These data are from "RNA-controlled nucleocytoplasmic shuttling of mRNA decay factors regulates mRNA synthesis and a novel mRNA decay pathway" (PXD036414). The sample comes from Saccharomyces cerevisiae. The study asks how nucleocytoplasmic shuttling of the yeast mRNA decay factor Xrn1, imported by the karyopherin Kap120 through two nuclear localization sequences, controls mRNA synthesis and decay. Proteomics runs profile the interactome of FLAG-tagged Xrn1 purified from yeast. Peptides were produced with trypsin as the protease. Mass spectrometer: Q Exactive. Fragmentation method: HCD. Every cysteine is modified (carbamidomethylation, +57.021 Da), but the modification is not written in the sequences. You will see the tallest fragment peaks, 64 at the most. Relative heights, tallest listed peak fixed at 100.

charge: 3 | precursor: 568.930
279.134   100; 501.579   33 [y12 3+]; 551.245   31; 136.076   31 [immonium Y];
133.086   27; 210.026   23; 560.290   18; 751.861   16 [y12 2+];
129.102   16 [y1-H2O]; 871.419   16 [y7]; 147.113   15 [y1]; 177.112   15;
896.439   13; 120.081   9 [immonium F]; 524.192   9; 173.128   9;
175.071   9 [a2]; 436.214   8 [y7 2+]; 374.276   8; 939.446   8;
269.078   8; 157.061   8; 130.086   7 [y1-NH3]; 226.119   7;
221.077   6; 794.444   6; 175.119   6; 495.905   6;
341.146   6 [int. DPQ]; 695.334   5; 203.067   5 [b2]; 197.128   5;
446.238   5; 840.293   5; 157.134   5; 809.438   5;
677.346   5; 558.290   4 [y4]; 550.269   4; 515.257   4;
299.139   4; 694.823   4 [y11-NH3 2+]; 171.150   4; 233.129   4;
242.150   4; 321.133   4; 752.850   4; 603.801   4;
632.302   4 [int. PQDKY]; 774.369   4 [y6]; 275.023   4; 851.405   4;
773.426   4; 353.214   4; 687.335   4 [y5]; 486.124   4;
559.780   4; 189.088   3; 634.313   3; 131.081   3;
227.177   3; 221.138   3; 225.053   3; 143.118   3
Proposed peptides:
1. SDPQDKYPSEFYTK | 90%
Modifications: none
Formula: C77H109N17O27
Explained intensity: 31%
Source protein: U3 small nucleolar RNA-associated protein 21 (UTP21, Q06078)
Residues: 143-156
Protein's organism: Saccharomyces cerevisiae
Precursor neutral mass: 1703.768 Da
Order not fixed by the main ion series: S1-D2, P3-Y7, F11-T13